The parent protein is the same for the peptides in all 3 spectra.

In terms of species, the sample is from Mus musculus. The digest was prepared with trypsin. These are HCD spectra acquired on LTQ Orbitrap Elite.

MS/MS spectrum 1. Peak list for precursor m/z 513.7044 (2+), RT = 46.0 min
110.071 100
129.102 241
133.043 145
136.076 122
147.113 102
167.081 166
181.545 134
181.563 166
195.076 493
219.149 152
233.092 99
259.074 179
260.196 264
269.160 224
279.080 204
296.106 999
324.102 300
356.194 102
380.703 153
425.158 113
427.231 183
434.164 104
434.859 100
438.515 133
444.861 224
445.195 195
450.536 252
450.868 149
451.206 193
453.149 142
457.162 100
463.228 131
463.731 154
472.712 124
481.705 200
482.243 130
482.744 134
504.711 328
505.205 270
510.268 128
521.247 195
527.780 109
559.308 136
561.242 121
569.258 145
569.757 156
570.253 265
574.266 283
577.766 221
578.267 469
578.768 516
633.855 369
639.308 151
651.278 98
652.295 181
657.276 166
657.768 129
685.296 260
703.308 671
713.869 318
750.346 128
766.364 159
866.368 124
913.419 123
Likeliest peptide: C(+57.02)YEM(+15.99)ASHL
Certainty: confident, 99%
Peak labels:
mz,ion
110.071,imm. H
133.043,a1
136.076,imm. Y
269.160,y2
296.106,a2
324.102,b2
356.194,y3
427.231,y4
453.149,b3
481.705,parent-CH4SO++
510.268,y5-CH4SO
574.266,y5
639.308,y6-CH4SO
685.296,y6-H2O
703.308,y6
866.368,y7

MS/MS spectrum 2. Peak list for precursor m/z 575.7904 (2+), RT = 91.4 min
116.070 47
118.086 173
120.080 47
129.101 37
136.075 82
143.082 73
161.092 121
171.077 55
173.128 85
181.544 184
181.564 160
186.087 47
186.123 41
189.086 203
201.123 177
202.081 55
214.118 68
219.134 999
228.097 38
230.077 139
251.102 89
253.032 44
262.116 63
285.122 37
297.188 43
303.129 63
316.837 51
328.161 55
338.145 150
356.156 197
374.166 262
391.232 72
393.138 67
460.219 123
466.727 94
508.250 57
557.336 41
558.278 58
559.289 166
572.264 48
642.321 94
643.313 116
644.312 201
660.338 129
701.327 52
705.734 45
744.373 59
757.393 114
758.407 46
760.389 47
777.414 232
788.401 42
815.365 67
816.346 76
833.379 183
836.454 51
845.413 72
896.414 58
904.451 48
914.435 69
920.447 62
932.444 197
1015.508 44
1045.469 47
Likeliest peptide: STGGAPTFNVTV
Certainty: confident, 99%
Peak labels:
mz,ion
118.086,y1
120.080,imm. F
161.092,a2
171.077,b2-H2O
186.087,int GGA
186.123,int NV-CO
189.086,b2
201.123,y2-H2O
214.118,int NV
219.134,y2
228.097,b3-H2O
262.116,int FN
285.122,b4-H2O
303.129,b4
356.156,b5-H2O
374.166,b5
460.219,int PTFN
559.289,int PTFNV
572.264,b7
660.338,int PTFNVT
701.327,b8-H2O
760.389,y7-NH3
777.414,y7
815.365,b9-H2O
816.346,b9-NH3
833.379,b9
904.451,a10
914.435,b10-H2O
932.444,b10

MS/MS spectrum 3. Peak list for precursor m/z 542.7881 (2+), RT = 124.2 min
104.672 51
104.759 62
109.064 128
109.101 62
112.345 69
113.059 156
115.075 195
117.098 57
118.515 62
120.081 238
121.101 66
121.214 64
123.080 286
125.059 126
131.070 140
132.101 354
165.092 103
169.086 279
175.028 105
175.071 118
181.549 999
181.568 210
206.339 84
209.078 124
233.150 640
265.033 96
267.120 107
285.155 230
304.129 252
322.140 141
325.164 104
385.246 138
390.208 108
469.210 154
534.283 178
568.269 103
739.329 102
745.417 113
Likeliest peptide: SSFFVNGLTL
Certainty: confident, 99%
Peak labels:
mz,ion
120.081,imm. F
132.101,y1
175.071,b2
233.150,y2
285.155,int NGL
304.129,b3-H2O
322.140,b3
385.246,y4-H2O
469.210,b4
534.283,parent-NH3++
568.269,b5
739.329,b7
745.417,y7-H2O

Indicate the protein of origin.
Profilin-1 (Pfn1, P62962).

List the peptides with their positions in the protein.
SSFFVNGLTL (57-66), STGGAPTFNVTV (92-103), CYEMASHL (128-135).

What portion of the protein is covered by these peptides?
21% (30 of 140 residues).